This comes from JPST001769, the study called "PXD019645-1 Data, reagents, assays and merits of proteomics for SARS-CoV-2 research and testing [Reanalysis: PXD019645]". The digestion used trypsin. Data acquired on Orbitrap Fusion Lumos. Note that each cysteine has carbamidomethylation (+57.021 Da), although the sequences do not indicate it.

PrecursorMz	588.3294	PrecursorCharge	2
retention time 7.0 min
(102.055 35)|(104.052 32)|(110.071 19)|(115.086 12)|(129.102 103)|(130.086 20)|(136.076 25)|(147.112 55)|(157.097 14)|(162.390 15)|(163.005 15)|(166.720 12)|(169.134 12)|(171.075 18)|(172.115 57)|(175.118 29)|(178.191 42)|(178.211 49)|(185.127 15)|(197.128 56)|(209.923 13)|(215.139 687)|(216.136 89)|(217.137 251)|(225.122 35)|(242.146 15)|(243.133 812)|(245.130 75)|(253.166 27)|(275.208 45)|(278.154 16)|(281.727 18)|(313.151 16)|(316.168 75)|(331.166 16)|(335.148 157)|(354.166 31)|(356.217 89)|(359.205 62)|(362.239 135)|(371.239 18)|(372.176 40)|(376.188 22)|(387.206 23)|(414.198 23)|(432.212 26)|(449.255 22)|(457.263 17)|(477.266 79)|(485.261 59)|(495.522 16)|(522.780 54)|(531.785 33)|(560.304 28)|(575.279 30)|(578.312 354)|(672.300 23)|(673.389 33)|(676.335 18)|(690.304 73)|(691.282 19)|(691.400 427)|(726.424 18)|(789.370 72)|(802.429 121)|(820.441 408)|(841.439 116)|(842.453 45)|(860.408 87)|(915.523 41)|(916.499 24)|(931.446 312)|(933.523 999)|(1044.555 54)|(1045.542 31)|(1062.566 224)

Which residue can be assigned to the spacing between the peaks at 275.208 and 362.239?
Peak-to-peak difference 87.031; matches serine (S), residue mass 87.032.

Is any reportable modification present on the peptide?
No, nothing to report.

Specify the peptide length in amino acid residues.
10 residues in total.

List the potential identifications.
LELEITDSKK
Match confidence: 0.99
Not ruled out: n/a

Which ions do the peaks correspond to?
[(102.055, "imm. E"), (129.102, "y1-H2O"), (130.086, "y1-NH3"), (147.112, "y1"), (215.139, "a2"), (216.136, "internal SK"), (225.122, "b2-H2O"), (243.133, "b2"), (275.208, "y2"), (354.166, "internal ELE-H2O"), (356.217, "b3"), (362.239, "y3"), (372.176, "internal ELE"), (457.263, "a4"), (477.266, "y4"), (485.261, "b4"), (522.780, "y9-H2O(2+)"), (531.785, "y9(2+)"), (560.304, "y5-H2O"), (578.312, "y5"), (673.389, "y6-H2O"), (691.400, "y6"), (802.429, "y7-H2O"), (820.441, "y7"), (916.499, "y8-NH3"), (933.523, "y8"), (1044.555, "y9-H2O"), (1045.542, "y9-NH3"), (1062.566, "y9")]